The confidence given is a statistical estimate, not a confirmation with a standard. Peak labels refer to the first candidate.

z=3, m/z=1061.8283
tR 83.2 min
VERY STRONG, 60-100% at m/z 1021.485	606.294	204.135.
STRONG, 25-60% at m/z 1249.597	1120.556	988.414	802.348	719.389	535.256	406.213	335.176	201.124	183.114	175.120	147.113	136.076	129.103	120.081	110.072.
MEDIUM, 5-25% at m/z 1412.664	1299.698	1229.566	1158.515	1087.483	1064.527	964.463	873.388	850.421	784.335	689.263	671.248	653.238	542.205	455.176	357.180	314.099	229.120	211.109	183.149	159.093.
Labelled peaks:
* 129.103 = y1-H2O
* 136.076 = immonium Y
* 147.113 = y1
* 201.124 = a2
* 204.135 = y2
* 211.109 = b2-H2O
* 229.120 = b2
* 335.176 = y3
* 357.180 = int(ADVA)
* 406.213 = y4
* 455.176 = b4-H2O
* 535.256 = y5
* 606.294 = y6
* 671.248 = b6-H2O
* 689.263 = b6
* 784.335 = b7-H2O
* 802.348 = b7
* 850.421 = y8
* 873.388 = b8
* 964.463 = y9
* 988.414 = b9
* 1021.485 = y10
* 1087.483 = b10
* 1120.556 = y11
* 1158.515 = b11
* 1229.566 = b12
* 1249.597 = y12
* 1412.664 = y13
Possible identities:
1. EVEDSELADVAAVSAGNNYEVGNMIAEAMGK - strong
Chemical formula: C132H211N35O52S2
Mass error: +7.8 ppm
Explained intensity: 78%
Bond coverage: 20 of 30
Measured neutral mass: 3182.463 Da

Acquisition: The digestion used trypsin. Fragmentation type: HCD.